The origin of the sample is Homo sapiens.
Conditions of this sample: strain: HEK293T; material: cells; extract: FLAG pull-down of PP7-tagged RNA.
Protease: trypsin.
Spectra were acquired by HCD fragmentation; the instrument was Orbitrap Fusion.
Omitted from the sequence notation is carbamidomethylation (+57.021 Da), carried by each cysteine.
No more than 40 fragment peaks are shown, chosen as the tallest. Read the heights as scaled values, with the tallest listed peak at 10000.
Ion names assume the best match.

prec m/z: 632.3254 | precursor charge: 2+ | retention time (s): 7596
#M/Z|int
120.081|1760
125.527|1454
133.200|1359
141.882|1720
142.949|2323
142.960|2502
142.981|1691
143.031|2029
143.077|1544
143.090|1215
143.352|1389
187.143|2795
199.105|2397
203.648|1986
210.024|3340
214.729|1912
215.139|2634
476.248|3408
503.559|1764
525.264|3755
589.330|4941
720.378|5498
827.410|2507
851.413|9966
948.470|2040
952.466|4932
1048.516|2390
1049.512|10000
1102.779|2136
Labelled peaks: y4 476.248, y5 +L 589.330, y6 +M 720.378, y7 +M 851.413, y8 +T 952.466, y9 +P 1049.512, y9 2+ 525.264, b2 +LT 215.139, a2 187.143
Candidate sequences:
#1 LTPTMMLYAGR[Label:13C(6)15N(4)] | near certain
Mods: a heavy SILAC label on R11 | Formula: C49[13C]6H92N10[15N]4O15S2 | Calculated monoisotopic mass: 1262.6391 Da | Mass error: -2.2 ppm | Intensity explained: 55% | Bonds covered: 6 of 10 | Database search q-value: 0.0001 | From protein: Branched-chain alpha-ketoacid dehydrogenase kinase (BCKDK, O14874) | Protein's organism: Homo sapiens | Observed mass: 1262.636 Da | Order not shown by the fragments: L1-T2, Y8-R11